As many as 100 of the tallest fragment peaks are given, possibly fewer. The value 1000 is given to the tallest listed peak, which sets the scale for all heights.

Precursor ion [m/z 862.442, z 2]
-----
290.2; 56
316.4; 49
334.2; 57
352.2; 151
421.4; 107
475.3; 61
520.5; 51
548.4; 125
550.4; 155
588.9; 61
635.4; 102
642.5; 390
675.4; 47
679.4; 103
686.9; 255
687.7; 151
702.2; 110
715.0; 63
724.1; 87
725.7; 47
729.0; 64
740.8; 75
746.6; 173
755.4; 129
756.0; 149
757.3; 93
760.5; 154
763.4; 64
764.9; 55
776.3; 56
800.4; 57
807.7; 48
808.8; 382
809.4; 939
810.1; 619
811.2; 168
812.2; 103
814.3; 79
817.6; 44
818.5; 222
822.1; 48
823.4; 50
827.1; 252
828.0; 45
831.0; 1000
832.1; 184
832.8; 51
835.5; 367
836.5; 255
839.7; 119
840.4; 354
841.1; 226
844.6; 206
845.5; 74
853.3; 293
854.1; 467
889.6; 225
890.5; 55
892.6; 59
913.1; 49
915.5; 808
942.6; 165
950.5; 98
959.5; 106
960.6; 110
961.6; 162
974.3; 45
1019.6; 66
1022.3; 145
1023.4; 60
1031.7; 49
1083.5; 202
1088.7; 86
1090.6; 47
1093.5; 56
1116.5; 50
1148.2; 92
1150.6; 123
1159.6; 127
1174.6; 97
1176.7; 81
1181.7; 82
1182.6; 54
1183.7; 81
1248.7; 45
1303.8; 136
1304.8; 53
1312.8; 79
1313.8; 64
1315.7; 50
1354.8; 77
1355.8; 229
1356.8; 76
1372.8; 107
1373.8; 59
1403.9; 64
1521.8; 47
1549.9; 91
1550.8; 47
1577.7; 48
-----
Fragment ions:
* 421.4 = y3
* 550.4 = y4
* 679.4 = y5
* 835.5 = y6
* 950.5 = y7
* 1176.7 = y9
* 588.9 = y9 2+
* 1372.8 = y11
* 686.9 = y11 2+
* 755.4 = y12 2+
* 352.2 = b3
* 548.4 = b5
* 889.6 = b8
* 1174.6 = b10
* 1303.8 = b11
* 1549.9 = b13
* 818.5 = y6-NH3
* 1159.6 = y9-NH3
* 1354.8 = y11-H2O
* 334.2 = b3-H2O
* 520.5 = a5
* 1521.8 = a13
* 853.3 = precursor-H2O 2+
* 836.5 = y6 iso1
* 890.5 = b8 iso1
* 1304.8 = b11 iso1
* 1373.8 = y11 iso1
* 1550.8 = b13 iso1
Hits:
* TLHPVPEDREEVFR	99%
Modifications: none
Chemical formula: C76H118N22O24
Calculated monoisotopic mass: 1722.8689 Da
Intensity explained: 25%
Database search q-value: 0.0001
Observed mass: 1722.869 Da

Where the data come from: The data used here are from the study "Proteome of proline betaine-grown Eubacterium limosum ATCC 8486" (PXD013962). The sample material stems from Eubacterium limosum. Recorded for this sample: strain: ATCC 8486; material: cells; medium: defined medium with 50 mM proline betaine; treatment: growth substrate proline betaine. The proteins were cleaved with trypsin. Spectra from Orbitrap Fusion. The fragment scans are low resolution (about ±0.5 m/z).